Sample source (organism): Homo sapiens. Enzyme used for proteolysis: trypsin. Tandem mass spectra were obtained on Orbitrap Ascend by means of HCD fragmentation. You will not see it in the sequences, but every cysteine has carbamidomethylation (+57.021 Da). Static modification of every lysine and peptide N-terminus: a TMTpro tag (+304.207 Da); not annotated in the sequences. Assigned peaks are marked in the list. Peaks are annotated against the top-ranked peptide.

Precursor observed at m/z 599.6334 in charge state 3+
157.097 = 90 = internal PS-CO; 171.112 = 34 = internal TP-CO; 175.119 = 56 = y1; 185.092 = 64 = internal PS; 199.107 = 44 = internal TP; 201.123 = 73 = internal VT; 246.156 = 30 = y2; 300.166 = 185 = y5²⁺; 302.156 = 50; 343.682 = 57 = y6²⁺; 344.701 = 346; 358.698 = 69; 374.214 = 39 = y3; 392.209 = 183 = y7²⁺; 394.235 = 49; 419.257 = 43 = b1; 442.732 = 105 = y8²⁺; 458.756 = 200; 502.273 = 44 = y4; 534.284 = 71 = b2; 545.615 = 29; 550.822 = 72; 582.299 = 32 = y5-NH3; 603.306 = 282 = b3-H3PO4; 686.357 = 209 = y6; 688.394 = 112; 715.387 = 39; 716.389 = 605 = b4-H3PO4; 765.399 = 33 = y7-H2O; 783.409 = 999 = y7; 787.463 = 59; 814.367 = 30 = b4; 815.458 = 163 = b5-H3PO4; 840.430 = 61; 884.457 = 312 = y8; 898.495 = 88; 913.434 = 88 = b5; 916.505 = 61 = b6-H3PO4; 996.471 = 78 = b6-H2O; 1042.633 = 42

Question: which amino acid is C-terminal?
R, that is, arginine.

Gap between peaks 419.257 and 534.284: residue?
gap=115.027; residue=aspartate (D); residue mass=115.027

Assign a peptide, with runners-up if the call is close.
  NDS[+79.9663]LVTPSPQQAR | very strong